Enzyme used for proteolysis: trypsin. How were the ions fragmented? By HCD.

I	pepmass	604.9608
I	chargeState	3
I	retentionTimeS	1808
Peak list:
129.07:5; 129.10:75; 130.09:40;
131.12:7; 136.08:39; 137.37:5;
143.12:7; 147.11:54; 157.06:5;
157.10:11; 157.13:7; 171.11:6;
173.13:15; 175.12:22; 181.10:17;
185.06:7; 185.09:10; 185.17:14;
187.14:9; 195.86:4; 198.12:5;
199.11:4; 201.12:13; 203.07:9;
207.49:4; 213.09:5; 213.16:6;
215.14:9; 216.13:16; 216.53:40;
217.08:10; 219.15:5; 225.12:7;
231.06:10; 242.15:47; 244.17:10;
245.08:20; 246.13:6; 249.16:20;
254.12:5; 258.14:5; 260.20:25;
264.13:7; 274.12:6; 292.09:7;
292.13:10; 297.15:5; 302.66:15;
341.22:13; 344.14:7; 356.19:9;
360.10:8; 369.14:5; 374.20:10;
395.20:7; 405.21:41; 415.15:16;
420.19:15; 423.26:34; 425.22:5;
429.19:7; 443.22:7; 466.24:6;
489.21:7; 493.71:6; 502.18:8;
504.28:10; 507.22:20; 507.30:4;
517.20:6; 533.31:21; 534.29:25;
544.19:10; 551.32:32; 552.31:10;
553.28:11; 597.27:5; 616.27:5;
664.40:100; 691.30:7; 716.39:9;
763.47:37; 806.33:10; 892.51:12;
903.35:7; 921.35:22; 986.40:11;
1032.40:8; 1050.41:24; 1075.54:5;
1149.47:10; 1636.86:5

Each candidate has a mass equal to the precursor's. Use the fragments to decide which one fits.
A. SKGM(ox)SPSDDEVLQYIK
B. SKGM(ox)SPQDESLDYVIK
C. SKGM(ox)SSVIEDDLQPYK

SKGM(ox)SPSDDEVLQYIK, option A.

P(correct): 99%
Matched peaks: y1-H2O = 129.10 | y1-NH3 = 130.09 | imm. Y = 136.08 | y1 = 147.11 | int(SP-CO) = 157.10 | int(SD-H2O) = 185.06 | int(SP) = 185.09 | int(VL-CO) = 185.17 | b2-H2O = 198.12 | b2-NH3 = 199.11 | int(SD) = 203.07 | int(VL) = 213.16 | b2 = 216.13 | int(DE-CO) = 217.08 | int(DD) = 231.06 | int(LQ) = 242.15 | int(DE) = 245.08 | b5^2 = 254.12 | y2 = 260.20 | int(QY-CO) = 264.13 | int(QY) = 292.13 | int(VLQ) = 341.22 | int(DEV) = 344.14 | b4-CH4SO = 356.19 | int(DDE) = 360.10 | int(LQY) = 405.21 | int(PSDD) = 415.15 | b4 = 420.19 | y3 = 423.26 | b5-CH4SO = 443.22 | b5-H2O = 489.21 | y8^2 = 504.28 | b5 = 507.22 | y4-H2O = 533.31 | y4-NH3 = 534.29 | int(PSDDE) = 544.19 | y4 = 551.32 | y9-NH3^2 = 553.28 | y5 = 664.40 | b7 = 691.30 | y6 = 763.47 | b8 = 806.33 | y7 = 892.51 | b9-H2O = 903.35 | b9 = 921.35 | b10-H2O = 1032.40 | b10 = 1050.41 | b11 = 1149.47